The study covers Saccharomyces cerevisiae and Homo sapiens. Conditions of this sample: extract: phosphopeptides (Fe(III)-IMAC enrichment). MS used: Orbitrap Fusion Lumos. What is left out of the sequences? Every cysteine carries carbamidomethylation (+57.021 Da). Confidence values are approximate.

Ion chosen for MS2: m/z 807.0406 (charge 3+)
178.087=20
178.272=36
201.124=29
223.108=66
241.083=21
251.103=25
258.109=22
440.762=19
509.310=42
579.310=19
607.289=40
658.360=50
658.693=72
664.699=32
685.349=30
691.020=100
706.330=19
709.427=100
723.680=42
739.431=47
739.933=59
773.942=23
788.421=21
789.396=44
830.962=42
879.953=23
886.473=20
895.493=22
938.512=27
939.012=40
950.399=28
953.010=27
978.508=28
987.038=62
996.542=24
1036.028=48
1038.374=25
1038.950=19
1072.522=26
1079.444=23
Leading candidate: unknown
Precursor neutral mass: 2418.100 Da